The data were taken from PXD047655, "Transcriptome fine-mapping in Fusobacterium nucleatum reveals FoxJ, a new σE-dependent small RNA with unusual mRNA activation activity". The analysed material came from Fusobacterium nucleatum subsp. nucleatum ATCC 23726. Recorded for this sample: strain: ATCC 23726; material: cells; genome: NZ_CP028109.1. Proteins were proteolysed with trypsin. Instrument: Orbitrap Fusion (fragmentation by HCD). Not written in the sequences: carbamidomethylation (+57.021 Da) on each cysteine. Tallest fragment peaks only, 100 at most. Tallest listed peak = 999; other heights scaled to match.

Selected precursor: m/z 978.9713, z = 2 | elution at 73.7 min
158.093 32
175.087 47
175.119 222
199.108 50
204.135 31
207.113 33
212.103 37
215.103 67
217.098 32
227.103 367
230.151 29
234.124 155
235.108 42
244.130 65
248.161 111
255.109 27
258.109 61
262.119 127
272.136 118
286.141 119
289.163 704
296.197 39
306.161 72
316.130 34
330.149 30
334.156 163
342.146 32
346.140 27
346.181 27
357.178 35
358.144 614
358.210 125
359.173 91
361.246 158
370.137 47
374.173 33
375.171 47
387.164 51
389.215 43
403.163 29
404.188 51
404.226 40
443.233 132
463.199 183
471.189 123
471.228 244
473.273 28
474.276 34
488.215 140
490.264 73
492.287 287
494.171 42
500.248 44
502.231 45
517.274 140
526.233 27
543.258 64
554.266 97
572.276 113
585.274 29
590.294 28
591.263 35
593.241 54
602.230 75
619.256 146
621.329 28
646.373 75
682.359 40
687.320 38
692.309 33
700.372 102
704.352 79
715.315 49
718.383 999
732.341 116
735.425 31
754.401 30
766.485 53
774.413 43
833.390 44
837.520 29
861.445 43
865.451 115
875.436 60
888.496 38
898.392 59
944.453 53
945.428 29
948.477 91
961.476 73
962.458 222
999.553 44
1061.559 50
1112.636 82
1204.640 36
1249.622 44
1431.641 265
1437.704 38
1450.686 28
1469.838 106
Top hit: VDAAYSTGMLSSGGGITNAGK (0.90)
Modified residues: none
Elemental formula: C81H133N23O31S
Theoretical neutral mass: 1955.9259 Da
Explained intensity: 7%
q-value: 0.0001
Protein's organism: Fusobacterium nucleatum
Precursor neutral mass: 1955.928 Da
Order not fixed by the main ion series: V1-D2, S6-T7, G8-M9, G13-I16, N18-A19, G20-K21
Identified fragments: 204.135 y2, 389.215 y4, 490.264 y5, 774.413 y9, 861.445 y10, 948.477 y11, 1061.559 y12, 1249.622 y14, 1437.704 y16, 215.103 b2, 286.141 b3, 357.178 b4, 502.231 b5-H2O